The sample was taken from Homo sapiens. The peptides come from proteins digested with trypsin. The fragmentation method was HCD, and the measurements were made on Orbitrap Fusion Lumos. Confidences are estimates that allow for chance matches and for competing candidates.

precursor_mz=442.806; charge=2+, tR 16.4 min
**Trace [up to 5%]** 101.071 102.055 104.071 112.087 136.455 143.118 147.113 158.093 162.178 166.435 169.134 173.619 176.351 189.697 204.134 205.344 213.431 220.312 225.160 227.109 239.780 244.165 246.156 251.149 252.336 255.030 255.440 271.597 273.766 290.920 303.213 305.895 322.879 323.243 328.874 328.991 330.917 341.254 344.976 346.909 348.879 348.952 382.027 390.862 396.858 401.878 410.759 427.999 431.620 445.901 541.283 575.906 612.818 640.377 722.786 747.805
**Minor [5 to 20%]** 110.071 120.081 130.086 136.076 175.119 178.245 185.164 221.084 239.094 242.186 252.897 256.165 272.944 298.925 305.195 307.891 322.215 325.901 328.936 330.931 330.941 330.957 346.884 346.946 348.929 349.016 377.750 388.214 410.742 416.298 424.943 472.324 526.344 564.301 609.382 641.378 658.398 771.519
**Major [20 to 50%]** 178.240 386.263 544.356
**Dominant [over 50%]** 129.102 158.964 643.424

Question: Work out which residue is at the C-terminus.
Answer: Arginine (R).

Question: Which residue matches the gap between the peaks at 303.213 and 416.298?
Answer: The distance between the peaks is 113.085, which fits the residue mass of leucine or isoleucine (L/I), 113.084.

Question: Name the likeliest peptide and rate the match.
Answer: LKVQLKR, probability 0.99

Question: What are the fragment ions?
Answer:
m/z 643.424: y5
m/z 544.356: y4
m/z 386.263: y6++
m/z 175.119: y1
m/z 242.186: b2
m/z 771.519: y6
m/z 416.298: y3
m/z 526.344: y4-H2O
m/z 322.215: y5++
m/z 377.750: y6-NH3++
m/z 341.254: b3
m/z 112.087: imm R-NH3
m/z 303.213: y2
m/z 225.160: b2-NH3
m/z 323.243: b3-H2O
m/z 158.093: y1-NH3
m/z 101.071: imm Q